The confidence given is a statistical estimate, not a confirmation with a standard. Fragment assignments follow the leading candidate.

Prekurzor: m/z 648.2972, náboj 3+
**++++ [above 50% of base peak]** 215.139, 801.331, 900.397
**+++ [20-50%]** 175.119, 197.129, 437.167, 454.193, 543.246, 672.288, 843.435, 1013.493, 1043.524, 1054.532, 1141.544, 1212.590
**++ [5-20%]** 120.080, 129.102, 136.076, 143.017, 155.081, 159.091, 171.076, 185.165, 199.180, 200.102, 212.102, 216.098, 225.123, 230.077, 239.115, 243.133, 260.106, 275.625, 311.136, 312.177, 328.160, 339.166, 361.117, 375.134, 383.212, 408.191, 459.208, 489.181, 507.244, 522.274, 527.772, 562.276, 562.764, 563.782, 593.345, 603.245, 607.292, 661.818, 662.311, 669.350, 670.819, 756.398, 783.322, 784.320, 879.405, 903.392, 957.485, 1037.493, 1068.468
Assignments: 175.119 y1 +R | 312.177 y2 +H | 383.212 y3 +A | 543.246 y4 +C[Carbamidomethyl] | 672.288 y5 +E | 801.331 y6 +E | 900.397 y7 +V | 1013.493 y8 +L | 507.244 y8^2 | 1141.544 y9 +Q | 1212.590 y10 +A | 670.819 y11^2 +Q | 243.133 b2 +EL | 603.245 b5 +NDM | 783.322 y6-18 | 562.276 y9-18^2 | 562.764 y9-17^2 | 661.818 y11-18^2 | 662.311 y11-17^2 | 225.123 b2-18 | 339.166 b3-18 | 454.193 b4-18 | 784.320 b7-18 | 215.139 a2 | 200.102 internal-QA | 230.077 internal-ND | 260.106 internal-MQ | 328.160 internal-QAQ | 361.117 internal-NDM | 375.134 internal-DMQ
ID: ELNDMQAQLVEEC[Carbamidomethyl]AHR (very high)
Modified residues: carbamidomethylation on C13
Elemental formula: C78H127N25O29S2
Monoisotopic mass: 1941.8673 Da
Cleavages seen: 12 of 15
Organism: Homo sapiens
Neutral mass: 1941.870 Da

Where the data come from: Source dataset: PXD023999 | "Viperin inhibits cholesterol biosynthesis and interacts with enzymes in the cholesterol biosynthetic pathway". Species: Homo sapiens. Experimental condition: strain: HEK293T; material: cells; genotype: 3x-FLAG empty vector; treatment: anti-FLAG pull-down; extract: anti-FLAG immunoprecipitation. Proteins were digested with trypsin. For these measurements the instrument was Orbitrap Fusion and fragmentation was done by HCD.